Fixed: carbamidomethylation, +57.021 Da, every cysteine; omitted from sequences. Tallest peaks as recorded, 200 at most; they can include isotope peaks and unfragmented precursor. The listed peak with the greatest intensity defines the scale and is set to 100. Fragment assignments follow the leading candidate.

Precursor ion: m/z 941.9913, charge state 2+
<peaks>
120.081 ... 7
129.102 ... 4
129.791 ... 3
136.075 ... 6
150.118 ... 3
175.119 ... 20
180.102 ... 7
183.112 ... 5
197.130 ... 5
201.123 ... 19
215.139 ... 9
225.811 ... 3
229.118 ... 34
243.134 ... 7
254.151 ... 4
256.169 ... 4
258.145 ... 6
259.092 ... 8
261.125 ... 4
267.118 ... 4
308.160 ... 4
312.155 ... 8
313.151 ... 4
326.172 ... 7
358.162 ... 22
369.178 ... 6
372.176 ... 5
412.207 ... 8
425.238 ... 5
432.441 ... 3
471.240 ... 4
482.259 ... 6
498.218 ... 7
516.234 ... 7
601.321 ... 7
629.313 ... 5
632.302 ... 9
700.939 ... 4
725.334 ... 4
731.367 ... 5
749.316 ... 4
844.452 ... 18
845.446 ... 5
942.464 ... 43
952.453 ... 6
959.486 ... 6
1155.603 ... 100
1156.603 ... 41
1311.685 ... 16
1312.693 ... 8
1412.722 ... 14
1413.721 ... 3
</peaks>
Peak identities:
y1 +R: 175.119
y6: 632.302
y7 +V: 731.367
y8 +I: 844.452
y9 +D: 959.486
y11 +PV: 1155.603
y13 +GV: 1311.685
y14 +T: 1412.722
b2 +VE: 229.118
b3 +E: 358.162
b4 +L: 471.240
b6 +TG: 629.313
a2: 201.123
a6: 601.321
internal-VP: 197.130
internal-LT: 215.139
internal-EL: 243.134
internal-GVP: 254.151
internal-TGV: 258.145
internal-EE: 259.092
internal-PVD: 312.155
internal-EEL: 372.176
internal-PVDI: 425.238
y11 13C: 1156.603
y13 13C: 1312.693
y14 13C: 1413.721
Top hit: VEELTGVPVDIVSTGPDR (prob. 99%)
Mods: none
Chemical formula: C81H135N21O30
Theoretical neutral mass: 1881.9684 Da
Mass error: -0.2 ppm
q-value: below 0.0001
Taxon: Proteus mirabilis
Precursor neutral mass: 1881.968 Da

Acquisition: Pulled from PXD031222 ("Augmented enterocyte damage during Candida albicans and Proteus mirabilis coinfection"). Species listed for the study: Candida albicans and Proteus mirabilis HI4320. Recorded for this sample: strain: HI4320; medium: KBM cell culture medium; treatment: none (unconditioned medium); time: 5 h. The digesting enzyme was trypsin. The spectra were recorded on Q Exactive HF.